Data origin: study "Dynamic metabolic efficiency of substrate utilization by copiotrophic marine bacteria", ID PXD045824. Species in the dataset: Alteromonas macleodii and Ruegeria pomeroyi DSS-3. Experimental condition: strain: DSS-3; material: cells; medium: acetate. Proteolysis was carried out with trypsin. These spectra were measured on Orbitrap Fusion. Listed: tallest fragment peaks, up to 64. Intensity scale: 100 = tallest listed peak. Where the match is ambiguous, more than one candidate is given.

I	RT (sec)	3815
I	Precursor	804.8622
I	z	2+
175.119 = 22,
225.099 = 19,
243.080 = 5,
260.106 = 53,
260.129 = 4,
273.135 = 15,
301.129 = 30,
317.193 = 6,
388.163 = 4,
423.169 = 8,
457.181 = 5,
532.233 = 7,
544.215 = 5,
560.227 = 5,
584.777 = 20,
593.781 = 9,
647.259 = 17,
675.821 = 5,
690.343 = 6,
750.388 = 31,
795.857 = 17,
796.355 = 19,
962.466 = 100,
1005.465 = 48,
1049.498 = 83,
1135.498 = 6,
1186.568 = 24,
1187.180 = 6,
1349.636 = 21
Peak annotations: 962.466 y9, 1049.498 y10, 260.106 b2, 750.388 y7, 301.129 internal-YH, 1186.568 y11, 175.119 y1, 584.777 y11-H2O^2, 225.099 internal-HS, 796.355 parent-NH3^2, 647.259 b5, 795.857 parent-H2O^2, 273.135 internal-YH-CO, 593.781 y11^2, 423.169 b3, 532.233 a4, 317.193 y3, 243.080 b2-NH3, 560.227 b4, 388.163 internal-YHS
Candidate: MQYHSPDSFAQAAR, probability 0.99
Mods: none; Molecular formula: C69H101N21O22S; Backbone bonds with an ion: 7 of 13; Species: Ruegeria pomeroyi; Neutral mass: 1607.710 Da; Order not fixed by the main ion series: M1-Q2, P6-D7, S8-Q11